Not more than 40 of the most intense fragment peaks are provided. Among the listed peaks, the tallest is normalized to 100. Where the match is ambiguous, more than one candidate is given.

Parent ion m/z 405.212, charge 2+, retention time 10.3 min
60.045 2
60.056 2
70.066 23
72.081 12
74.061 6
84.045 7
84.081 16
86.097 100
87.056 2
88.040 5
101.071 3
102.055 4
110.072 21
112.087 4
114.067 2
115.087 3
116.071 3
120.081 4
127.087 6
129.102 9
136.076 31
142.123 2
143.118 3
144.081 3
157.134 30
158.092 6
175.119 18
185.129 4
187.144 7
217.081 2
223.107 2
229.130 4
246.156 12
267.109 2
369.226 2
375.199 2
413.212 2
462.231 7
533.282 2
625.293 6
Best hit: ALYSQ(deam)AR (0.99)
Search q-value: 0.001
Protein: Inter-alpha-trypsin inhibitor heavy chain H2 (ITIH2, A0A6I9IIY0)
Assigned peaks:
- y1+, 175.12
- y2+, 246.16
- y3+, 375.20
- y4+, 462.23
- y5+, 625.29
- b2+, 185.13
- y1-NH3+, 158.09
- y2-NH3+, 229.13
- y4-NH3++, 223.11
- a2+, 157.13
- int. SQ(deam), 217.08
- S immonium, 60.05
- L/I immonium, 86.10
- R-NH3 immonium, 112.09
- Y immonium, 136.08

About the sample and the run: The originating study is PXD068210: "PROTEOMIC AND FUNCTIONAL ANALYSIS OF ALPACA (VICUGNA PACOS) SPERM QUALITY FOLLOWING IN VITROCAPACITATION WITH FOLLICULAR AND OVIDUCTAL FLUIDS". Species of origin: Vicugna pacos. Proteins were digested with trypsin. Setup: Q Exactive, HCD.